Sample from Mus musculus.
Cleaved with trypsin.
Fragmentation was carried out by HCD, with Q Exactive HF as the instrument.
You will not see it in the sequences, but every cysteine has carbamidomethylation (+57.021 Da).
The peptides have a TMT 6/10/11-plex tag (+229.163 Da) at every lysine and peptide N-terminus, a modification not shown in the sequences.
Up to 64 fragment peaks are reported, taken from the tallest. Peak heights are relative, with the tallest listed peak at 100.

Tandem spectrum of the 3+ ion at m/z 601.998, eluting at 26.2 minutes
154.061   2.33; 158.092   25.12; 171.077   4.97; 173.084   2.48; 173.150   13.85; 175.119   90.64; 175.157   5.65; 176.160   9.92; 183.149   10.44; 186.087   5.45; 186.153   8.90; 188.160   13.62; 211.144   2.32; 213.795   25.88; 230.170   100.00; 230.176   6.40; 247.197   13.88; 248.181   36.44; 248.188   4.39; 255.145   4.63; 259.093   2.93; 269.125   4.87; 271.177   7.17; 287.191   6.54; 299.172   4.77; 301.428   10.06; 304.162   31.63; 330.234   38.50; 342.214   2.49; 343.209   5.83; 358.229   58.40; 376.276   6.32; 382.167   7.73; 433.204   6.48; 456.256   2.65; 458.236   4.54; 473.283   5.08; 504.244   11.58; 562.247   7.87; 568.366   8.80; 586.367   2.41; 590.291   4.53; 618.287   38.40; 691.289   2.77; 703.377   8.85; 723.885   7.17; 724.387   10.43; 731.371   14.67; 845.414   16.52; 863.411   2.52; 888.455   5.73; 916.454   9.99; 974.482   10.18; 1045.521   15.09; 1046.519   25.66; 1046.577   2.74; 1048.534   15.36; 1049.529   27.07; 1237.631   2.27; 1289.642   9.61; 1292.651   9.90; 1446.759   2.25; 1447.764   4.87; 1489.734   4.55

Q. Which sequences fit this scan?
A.
  QPLTSKEEEER - strong, 90%

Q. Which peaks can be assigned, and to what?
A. 175.12 -> y1; 304.16 -> y2; 433.20 -> y3; 562.25 -> y4; 691.29 -> y5; 1446.76 -> y10; 723.89 -> y10++; 358.23 -> b1; 568.37 -> b3; 158.09 -> y1-NH3; 330.23 -> a1; 703.38 -> int SKEE; 230.17 -> cleaved tag; 724.39 -> y10++ 13C

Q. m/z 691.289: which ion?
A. m/z 691.289 represents y5, namely the last 5 residues (EEEER), charge 1+.